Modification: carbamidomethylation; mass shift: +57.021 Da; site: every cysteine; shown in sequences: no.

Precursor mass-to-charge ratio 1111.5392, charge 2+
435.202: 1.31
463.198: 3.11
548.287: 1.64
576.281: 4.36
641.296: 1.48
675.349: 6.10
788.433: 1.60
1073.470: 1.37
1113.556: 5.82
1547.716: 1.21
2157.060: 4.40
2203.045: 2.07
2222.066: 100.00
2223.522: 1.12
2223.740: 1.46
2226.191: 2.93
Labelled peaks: no assignments
Possible sequences: {"[Gln->pyro-Glu]-QWVQLVVWSCGDHLPTASR": "60%"}
Observed mass: 2221.064 Da

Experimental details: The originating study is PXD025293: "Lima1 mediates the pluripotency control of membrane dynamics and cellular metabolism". The analysed material came from Mus musculus. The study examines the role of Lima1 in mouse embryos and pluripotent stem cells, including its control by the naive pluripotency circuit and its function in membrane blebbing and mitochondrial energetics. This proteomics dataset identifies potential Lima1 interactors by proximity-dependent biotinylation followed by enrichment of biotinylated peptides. Proximity-biotinylated lysates (1 mg) digested with LysC/trypsin; biotinylated peptides enriched with anti-biotin antibody beads; C18 Stage tips; nanoElute C18 90 min gradient; timsTOF Pro positive mode PASEF. Protein digestion was performed with trypsin. Instrument: timsTOF Pro. Fragments with a clear isotope pattern were recalculated as singly charged ions.